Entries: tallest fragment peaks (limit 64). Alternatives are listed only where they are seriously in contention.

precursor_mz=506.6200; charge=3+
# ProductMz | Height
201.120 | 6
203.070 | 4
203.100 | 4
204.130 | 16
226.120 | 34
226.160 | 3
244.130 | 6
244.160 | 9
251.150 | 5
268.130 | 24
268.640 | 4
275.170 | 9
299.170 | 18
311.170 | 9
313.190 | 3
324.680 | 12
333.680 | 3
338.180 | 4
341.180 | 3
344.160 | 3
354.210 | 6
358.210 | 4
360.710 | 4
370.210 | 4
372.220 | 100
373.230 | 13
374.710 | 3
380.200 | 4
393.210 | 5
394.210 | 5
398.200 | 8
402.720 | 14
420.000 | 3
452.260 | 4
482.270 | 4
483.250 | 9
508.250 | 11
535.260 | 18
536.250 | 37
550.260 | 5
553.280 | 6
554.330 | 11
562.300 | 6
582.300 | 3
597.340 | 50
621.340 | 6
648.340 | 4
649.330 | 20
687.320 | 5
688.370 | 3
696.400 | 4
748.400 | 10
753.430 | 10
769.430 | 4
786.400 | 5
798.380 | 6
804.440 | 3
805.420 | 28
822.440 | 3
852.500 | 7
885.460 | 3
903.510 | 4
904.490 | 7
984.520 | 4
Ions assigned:
* 275.170 = y3 +AGK
* 372.220 = y4 +P
* 597.340 = y6 +PQ
* 299.170 = y6^2
* 696.400 = y7 +V
* 753.430 = y8 +G
* 852.500 = y9 +V
* 553.280 = b5
* 333.680 = b6^2 +L
* 822.440 = b8 +VG
* 354.210 = y4-H2O
* 483.250 = y5-NH3
* 398.200 = b4-H2O
* 535.260 = b5-H2O
* 536.250 = b5-NH3
* 268.130 = b5-H2O^2
* 648.340 = b6-H2O
* 649.330 = b6-NH3
* 324.680 = b6-H2O^2
* 748.400 = b7-NH3
* 374.710 = b7-NH3^2
* 804.440 = b8-H2O
* 805.420 = b8-NH3
* 402.720 = b8-H2O^2
* 903.510 = b9-H2O
* 904.490 = b9-NH3
* 452.260 = b9-H2O^2
* 251.150 = int(LH)
* 338.180 = int(SLH)
Proposed sequence: QSSLHLVGVPQPAGK
Chance of being right: 99%
Mods: none; Formula: C67H112N20O20; Theoretical neutral mass: 1516.8362 Da; Mass error: +1.3 ppm; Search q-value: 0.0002; Source protein: Cytochrome P450, family 39, subfamily a, polypeptide 1 (Cyp39a1, D4AE09); Position in protein: 412-426; Species: Rattus norvegicus

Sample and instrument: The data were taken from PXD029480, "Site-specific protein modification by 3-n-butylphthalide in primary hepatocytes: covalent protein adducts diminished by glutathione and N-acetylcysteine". Organism of origin: Rattus norvegicus. Peptides were generated by digestion with trypsin. The spectra were recorded on Q Exactive HF-X.